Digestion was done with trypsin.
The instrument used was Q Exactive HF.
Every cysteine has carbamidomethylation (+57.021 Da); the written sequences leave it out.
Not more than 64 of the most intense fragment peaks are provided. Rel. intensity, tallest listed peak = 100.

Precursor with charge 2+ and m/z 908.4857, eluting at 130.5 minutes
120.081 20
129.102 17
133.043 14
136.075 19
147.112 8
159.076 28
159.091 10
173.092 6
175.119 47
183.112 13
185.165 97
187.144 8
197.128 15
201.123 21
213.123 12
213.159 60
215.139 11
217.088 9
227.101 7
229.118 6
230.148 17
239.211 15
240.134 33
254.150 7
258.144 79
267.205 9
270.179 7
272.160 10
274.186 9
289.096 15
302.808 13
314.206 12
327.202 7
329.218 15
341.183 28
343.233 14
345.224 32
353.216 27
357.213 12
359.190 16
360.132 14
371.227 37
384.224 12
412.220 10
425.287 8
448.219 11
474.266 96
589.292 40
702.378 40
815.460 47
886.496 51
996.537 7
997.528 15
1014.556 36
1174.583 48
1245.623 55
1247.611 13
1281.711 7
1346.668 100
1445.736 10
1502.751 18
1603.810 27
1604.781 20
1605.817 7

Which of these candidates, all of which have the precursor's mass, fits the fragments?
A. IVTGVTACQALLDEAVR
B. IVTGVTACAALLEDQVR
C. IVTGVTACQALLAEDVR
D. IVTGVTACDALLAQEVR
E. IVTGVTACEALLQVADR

A, namely IVTGVTACQALLDEAVR. In terms of matched b and y ions, the counts are 18 for A, 12 for B, 16 for C, 12 for D and 11 for E.

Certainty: 0.99
Interpreted peaks: imm. C(cam) 133.043, int TG 159.076, int TA 173.092, y1 175.119, int VT-H2O 183.112, a2 185.165, int VT 201.123, b2 213.159, int LD 229.118, int VTG-H2O 240.134, int VTA-H2O 254.150, int VTG 258.144, int VTA 272.160, y2 274.186, int CQ 289.096, b3 314.206, a4 343.233, y3 345.224, b4-H2O 353.216, int VTGV 357.213, int TGVT 359.190, int ACQ 360.132, b4 371.227, y4 474.266, y5 589.292, y6 702.378, y7 815.460, y8 886.496, y9-H2O 996.537, y9-NH3 997.528, y9 1014.556, y10 1174.583, y11 1245.623, y12 1346.668, y13 1445.736, y14 1502.751, y15 1603.810